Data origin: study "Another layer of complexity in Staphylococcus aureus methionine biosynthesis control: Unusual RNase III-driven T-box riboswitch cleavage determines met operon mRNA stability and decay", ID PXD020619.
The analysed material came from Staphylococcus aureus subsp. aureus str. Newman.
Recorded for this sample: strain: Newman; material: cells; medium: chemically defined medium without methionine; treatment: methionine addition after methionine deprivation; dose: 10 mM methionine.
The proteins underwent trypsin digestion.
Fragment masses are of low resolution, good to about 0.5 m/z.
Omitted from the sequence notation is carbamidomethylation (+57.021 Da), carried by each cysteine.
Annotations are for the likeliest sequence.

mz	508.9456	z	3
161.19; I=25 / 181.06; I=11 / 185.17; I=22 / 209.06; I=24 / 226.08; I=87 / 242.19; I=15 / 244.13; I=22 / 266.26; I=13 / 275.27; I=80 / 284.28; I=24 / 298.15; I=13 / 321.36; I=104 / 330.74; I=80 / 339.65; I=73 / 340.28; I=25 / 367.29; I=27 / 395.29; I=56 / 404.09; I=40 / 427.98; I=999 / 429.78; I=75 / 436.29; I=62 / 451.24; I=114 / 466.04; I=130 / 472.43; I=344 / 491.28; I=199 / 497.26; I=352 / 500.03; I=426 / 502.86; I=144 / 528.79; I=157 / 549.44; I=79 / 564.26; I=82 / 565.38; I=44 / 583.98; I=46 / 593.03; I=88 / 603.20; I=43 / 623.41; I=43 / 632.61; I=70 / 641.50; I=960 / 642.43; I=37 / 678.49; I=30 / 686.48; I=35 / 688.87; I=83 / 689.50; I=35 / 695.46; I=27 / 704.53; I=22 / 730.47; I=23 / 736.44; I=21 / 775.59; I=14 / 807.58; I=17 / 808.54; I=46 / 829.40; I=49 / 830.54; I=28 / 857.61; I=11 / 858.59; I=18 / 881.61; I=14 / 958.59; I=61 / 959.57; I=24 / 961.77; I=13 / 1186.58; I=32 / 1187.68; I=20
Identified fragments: 321.36 y2 +R[+10.0083]K[+8.0142]; 161.19 y2^2; 436.29 y3 +D; 549.44 y4 +I; 275.27 y4^2; 678.49 y5 +E; 807.58 y6 +E; 472.43 y7^2 +K[+8.0142]; 528.79 y8^2 +I; 593.03 y9^2 +Q; 641.50 y10^2 +P; 427.98 y10^3; 466.04 y11^3 +N; 244.13 b2 +EN; 603.20 b10^2; 689.50 y11-H2O^2; 226.08 b2-H2O; 451.24 b4-H2O; 564.26 b5-H2O; 829.40 b7-H2O; 958.59 b8-H2O; 1186.58 b10-H2O
Sequence: ENPQIK[+8.0142]EEIDR[+10.0083]K[+8.0142]
Confidence: 99%
Elemental formula: C45[13C]18H107N11[15N]8O23
Calculated monoisotopic mass: 1523.8154 Da
Mass error: -0.3 ppm
Protein match: Protein RecA (recA, A6QGI4)
Species: Staphylococcus aureus
Precursor neutral mass: 1523.815 Da
Order not shown by the fragments: R11-K12